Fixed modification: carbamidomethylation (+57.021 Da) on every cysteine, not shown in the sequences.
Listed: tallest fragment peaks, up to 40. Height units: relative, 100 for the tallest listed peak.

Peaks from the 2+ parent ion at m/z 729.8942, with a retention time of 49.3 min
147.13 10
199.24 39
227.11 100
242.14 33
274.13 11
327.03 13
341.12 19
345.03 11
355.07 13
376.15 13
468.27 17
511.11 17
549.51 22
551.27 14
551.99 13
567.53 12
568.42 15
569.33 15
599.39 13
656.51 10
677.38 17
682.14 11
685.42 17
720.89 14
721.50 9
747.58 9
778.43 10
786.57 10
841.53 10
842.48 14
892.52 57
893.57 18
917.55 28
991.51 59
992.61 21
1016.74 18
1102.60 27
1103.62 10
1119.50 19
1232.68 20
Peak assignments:
- y1, 147.13
- y3, 376.15
- y6, 677.38
- y7, 778.43
- y8, 892.52
- y9, 991.51
- y10, 1119.50
- y11, 1232.68
- b2, 227.11
- b4, 468.27
- b5, 567.53
- y10-17, 1102.60
- b5-18, 549.51
- a2, 199.24
- parent-18^2, 720.89
- y8+i, 893.57
- y9+i, 992.61
- y10-17+i, 1103.62
Proposed peptides:
1) LLIQVNTGDETQK [secure, 99%]
Elemental formula: C62H107N17O23; Calculated mass: 1457.7726 Da; Matched intensity: 60%; Backbone bonds with an ion: 8 of 12; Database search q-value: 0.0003; Observed mass: 1457.774 Da; Order not fixed by the main ion series: G8-E10, T11-Q12

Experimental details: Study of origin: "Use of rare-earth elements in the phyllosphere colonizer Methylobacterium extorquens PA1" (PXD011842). The biological source of the sample is Methylorubrum extorquens PA1. The proteins underwent trypsin digestion. Tandem mass spectra were obtained on Orbitrap Fusion by means of HCD fragmentation. Low-resolution MS/MS; allow 0.5 m/z on fragment masses.